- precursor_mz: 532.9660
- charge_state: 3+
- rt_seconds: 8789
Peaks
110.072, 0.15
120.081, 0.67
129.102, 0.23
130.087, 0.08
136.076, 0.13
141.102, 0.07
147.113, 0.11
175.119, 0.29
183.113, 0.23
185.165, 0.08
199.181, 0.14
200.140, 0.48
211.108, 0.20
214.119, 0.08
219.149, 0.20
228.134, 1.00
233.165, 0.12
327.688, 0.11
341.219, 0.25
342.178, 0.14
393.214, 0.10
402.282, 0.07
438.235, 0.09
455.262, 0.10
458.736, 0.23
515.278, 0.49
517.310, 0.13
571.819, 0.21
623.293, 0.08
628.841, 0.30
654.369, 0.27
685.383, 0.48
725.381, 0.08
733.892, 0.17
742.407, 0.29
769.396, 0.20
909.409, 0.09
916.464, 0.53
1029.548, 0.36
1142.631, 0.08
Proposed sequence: INLNIIFDHDVKR - 99%
Modified residues: none
Theoretical neutral mass: 1595.8784 Da
Mass error: -1.4 ppm
Backbone bonds with an ion: 11 of 12
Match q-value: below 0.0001
Order not fixed by the main ion series: V11-K12
Interpreted peaks:
m/z 110.07: imm H
m/z 120.08: imm F
m/z 175.12: y_1
m/z 200.14: a_2
m/z 211.11: b_2-NH3
m/z 228.13: b_2
m/z 327.69: y_5(2+)
m/z 341.22: b_3
m/z 342.18: internal-NLN
m/z 402.28: y_3
m/z 438.24: b_4-NH3
m/z 455.26: b_4
m/z 458.74: y_7(2+)
m/z 515.28: y_8(2+)
m/z 517.31: y_4
m/z 571.82: y_9(2+)
m/z 628.84: y_10(2+)
m/z 654.37: y_5
m/z 685.38: y_11(2+)
m/z 733.89: y_12-NH3(2+)
m/z 742.41: y_12(2+)
m/z 769.40: y_6
m/z 916.46: y_7
m/z 1029.55: y_8
m/z 1142.63: y_9

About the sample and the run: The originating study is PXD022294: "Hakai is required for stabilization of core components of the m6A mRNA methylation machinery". Source organism: Drosophila melanogaster. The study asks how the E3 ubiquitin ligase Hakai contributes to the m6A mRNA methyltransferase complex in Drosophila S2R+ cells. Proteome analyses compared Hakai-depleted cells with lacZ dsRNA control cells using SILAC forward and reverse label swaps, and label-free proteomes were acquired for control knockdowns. Experimental condition: strain: S2R+; material: cells; genotype: control knockdown (lacZ dsRNA). Proteins were subjected to digestion with trypsin. Acquisition details: instrument Q Exactive Plus, fragmentation HCD.